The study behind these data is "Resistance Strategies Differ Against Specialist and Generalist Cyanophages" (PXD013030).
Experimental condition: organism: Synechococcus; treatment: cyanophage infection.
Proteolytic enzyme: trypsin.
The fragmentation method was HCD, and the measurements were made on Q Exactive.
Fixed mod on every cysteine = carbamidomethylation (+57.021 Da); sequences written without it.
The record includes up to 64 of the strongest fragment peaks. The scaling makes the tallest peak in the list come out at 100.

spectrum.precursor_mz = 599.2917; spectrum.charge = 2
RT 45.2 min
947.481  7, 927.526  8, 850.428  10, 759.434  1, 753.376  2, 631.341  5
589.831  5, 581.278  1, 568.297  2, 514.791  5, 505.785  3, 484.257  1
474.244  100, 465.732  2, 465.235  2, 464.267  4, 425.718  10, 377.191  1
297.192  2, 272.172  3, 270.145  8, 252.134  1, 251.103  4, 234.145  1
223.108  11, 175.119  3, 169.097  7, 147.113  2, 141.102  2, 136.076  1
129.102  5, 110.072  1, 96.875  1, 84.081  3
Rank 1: SYPPGQHGQAR (0.99)
Calculated monoisotopic mass: 1196.5687 Da
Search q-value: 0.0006
Observed mass: 1196.569 Da
Order not shown by the fragments: S1-Y2, G5-Q6, H7-A10
Labelled peaks: imm H 110.072; imm Y 136.076; y1 175.119; a2 223.108; b2 251.103; internal PPG 252.134; y7 2+ 377.191; y8 2+ 425.718; y9-NH3 2+ 465.732; y9 2+ 474.244; y5 568.297; y7 753.376; y8 850.428; y9 947.481